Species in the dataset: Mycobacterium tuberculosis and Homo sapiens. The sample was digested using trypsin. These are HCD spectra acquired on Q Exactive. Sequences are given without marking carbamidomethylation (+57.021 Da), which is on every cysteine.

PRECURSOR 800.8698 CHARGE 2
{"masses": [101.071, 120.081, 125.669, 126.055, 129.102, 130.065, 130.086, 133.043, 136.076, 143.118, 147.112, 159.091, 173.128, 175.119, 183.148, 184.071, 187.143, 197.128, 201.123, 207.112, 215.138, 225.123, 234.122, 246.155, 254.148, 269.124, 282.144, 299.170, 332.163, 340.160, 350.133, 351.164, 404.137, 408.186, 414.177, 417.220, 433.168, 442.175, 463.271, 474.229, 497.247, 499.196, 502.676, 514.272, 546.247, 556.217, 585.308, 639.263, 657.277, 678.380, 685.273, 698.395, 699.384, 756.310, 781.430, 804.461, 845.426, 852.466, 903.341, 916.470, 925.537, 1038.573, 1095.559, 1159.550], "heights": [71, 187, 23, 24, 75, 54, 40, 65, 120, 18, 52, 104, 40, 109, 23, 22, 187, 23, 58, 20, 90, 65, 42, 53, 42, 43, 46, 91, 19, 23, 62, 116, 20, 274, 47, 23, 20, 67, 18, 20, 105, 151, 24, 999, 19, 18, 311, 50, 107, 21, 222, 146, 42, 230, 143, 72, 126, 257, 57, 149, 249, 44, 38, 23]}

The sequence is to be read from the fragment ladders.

The uncharged mass of the precursor at m/z 800.8698 (2+) is 1599.725 Da.

The y ladder begins at 19.018 (water plus a proton) and is read from the C-terminus:
y1 175.119: +156.101 = R
y2 246.155: +71.036 = A
y4 417.220: +171.065 = a gap, perhaps G + N
y5 514.272: +97.052 = P
y6 585.308: +71.036 = A
y7 698.395: +113.087 = L/I
y8 845.426: +147.031 = M(+15.99)
y9 916.470: +71.044 = A
MH+ exceeds the last y ion by 684.26, corresponding to an unresolved gap

b series, N-terminal residue first, counted from a proton (1.007):
b(n) 225.123: +224.116 = an unresolved gap
b(n) 282.144: +57.021 = G
b(n) 442.175: +160.031 = C(+57.02)
b(n) 499.196: +57.021 = G
b(n) 685.273: +186.077 = W
b(n) 756.310: +71.037 = A
b(n) 903.341: +147.031 = M(+15.99)

These steps get as far as [gap 224.116]GCGWAM(+15.99)LAP[gap 171.065]AR, leaving the gaps open. L stands for leucine or isoleucine, which have the same mass.

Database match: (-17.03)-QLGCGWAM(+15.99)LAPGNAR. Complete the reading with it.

224.116 = (-17.03)-QL (calculated 224.116)
171.065 = GN (calculated 171.064)
Its calculated mass is 1599.729 Da, and the precursor gives 1599.725.

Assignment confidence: firm
Peak assignments:
101.071,immonium Q
133.043,immonium C(cam)
159.091,immonium W
175.119,y1
197.128,a2
207.112,b2-H2O
225.123,b2
246.155,y2
254.148,a3
269.124,int(PGN)
282.144,b3
332.163,int(AM(+15.99)L)
340.160,int(APGN)
404.137,int(CGW)
414.177,a4
417.220,y4
442.175,b4
497.247,y5-NH3
499.196,b5
514.272,y5
585.308,y6
657.277,a6
685.273,b6
698.395,y7
756.310,b7
781.430,y8-CH4SO
845.426,y8
852.466,y9-CH4SO
903.341,b8
916.470,y9
1095.559,y11-CH4SO